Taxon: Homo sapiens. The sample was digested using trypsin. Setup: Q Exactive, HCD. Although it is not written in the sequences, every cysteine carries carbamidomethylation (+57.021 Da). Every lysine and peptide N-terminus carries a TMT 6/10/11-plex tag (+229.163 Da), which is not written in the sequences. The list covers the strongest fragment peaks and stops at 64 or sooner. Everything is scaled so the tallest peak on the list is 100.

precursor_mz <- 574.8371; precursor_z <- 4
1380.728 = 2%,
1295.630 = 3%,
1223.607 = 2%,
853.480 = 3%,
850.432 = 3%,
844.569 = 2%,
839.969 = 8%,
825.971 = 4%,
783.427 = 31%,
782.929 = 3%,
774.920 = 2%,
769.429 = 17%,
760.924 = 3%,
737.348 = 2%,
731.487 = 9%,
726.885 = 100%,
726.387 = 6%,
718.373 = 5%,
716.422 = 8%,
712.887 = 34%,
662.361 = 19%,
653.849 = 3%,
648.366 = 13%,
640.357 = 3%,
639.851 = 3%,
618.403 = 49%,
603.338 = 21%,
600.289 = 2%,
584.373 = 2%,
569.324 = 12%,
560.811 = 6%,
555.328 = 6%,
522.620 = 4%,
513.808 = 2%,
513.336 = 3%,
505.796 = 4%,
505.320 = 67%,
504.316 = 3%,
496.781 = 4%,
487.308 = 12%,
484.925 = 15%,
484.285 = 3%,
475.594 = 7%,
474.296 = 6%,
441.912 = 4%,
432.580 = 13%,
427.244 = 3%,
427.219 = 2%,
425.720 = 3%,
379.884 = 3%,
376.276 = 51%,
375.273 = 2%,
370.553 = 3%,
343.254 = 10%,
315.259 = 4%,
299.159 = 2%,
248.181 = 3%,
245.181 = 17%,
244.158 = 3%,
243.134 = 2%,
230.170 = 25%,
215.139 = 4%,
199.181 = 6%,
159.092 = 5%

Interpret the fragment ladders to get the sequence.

With m/z 574.8371 and charge 4+, the precursor has a neutral mass of 2295.319 Da.

From a start of water plus a proton (19.018), the y ions read from the C-terminal end:
y1 376.276: +357.258 = K(+229.16)
y2 505.320: +129.044 = E
y3 618.403: +113.083 = L/I
y4 731.487: +113.084 = L/I
y5 844.569: +113.082 = L/I
What remains between the final y ion and the whole peptide (MH+)? 1451.76 = residues not identified by this step

b ladder from the N-terminus, baseline proton = 1.007:
b1 343.254: +342.247 = L/I with the terminal +229.16
b2 474.296: +131.042 = M
b3 603.338: +129.042 = E
b4 716.422: +113.084 = L/I
b5 853.480: +137.058 = H

The complement of y 844.569 lies 599.28 from b 853.480: residues not identified by this step

What the steps support is LMELH[599.28]LLLEK; they leave the rest open. L = Leu or Ile.

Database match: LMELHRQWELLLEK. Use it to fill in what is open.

RQWE weighs 599.282, for the gap of 599.28.
Total: 2295.318 Da calculated, 2295.319 Da from the precursor.

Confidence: firm
Fragment ions:
* 159.09 = imm W
* 215.14 = internal-EL-CO
* 230.17 = whole tag
* 243.13 = internal-EL
* 244.16 = y2-H2O 2+
* 315.26 = a1
* 343.25 = b1
* 376.28 = y1
* 379.88 = b7 3+
* 427.24 = b5 2+
* 441.91 = b8 3+
* 474.30 = b2
* 484.93 = b9 3+
* 487.31 = y6 2+
* 496.78 = b6-NH3 2+
* 505.32 = y2
* 522.62 = b10 3+
* 560.81 = b7-NH3 2+
* 569.32 = b7 2+
* 600.29 = internal-RQWE
* 603.34 = b3
* 618.40 = y3
* 653.85 = b8-NH3 2+
* 662.36 = b8 2+
* 716.42 = b4
* 718.37 = b9-NH3 2+
* 726.89 = b9 2+
* 731.49 = y4
* 774.92 = b10-NH3 2+
* 783.43 = b10 2+
* 839.97 = b11 2+
* 844.57 = y5
* 853.48 = b5